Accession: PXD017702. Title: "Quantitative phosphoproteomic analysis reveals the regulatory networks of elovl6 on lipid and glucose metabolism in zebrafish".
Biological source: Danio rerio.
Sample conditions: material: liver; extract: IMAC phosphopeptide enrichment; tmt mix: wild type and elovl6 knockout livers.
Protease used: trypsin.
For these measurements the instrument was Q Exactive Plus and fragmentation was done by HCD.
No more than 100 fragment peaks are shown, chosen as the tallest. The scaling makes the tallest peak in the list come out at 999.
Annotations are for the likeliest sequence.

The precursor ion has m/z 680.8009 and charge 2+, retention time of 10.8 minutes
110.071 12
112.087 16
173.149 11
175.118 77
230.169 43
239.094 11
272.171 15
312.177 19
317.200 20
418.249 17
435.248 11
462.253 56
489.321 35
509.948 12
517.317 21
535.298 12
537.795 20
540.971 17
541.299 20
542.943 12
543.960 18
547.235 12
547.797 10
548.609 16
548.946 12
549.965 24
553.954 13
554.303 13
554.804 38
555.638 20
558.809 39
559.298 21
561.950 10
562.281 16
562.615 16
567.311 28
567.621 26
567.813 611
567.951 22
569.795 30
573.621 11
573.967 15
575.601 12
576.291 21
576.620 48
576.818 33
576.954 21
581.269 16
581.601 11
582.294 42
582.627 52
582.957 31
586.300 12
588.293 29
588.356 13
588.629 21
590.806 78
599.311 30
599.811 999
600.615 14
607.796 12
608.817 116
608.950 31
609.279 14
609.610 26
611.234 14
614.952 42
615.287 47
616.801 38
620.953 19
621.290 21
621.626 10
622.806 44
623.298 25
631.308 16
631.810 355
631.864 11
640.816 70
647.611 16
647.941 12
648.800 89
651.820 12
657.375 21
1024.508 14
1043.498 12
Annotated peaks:
ion	m/z
y(1)	175.118
y(2)	312.177
b(1)	317.200
b(2)	418.249
b(3)	517.317
b(4)	588.356
b(5)-H3PO4	657.375
a(3)	489.321
precursor-H3PO4 2+	631.810
precursor-CH4SO 2+	648.800
immonium H	110.071
immonium R-NH3	112.087
intact tag	230.169
Peptide matches:
- [+229.1629]-STVAS[+79.9663]M[+15.9949]M[+15.9949]HR - good, 90%
PTMs: a TMT 6/10/11-plex tag on the N-terminus, phosphorylation on S5, oxidation on M6 and oxidation on M7; Chemical formula: C48[13C]4H91N15[15N]O20PS2; Calculated monoisotopic mass: 1359.5879 Da; Cleavages seen: 6 of 8; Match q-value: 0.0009